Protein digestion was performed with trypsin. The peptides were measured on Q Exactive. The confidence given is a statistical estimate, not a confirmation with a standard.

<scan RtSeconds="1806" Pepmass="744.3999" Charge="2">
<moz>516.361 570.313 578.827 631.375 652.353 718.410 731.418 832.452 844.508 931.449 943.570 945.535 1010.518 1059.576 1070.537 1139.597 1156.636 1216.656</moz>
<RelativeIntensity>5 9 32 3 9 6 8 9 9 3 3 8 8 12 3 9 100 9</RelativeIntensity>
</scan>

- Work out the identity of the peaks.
  y6 = 631.375 | y7 +S = 718.410 | y8 +N = 832.452 | y9 +L = 945.535 | y10 +N = 1059.576 | y11 +P = 1156.636 | y11^2+ = 578.827 | y12^2+ +F = 652.353 | y11-NH3 = 1139.597 | y11-NH3^2+ = 570.313

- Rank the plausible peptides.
  [Acetyl]-AAFPNLNSDAGLKK, confident, 99%

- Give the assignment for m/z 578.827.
  At m/z 578.827 the ion is y11^2+, which denotes the last 11 residues (PNLNSDAGLKK), charge 2+.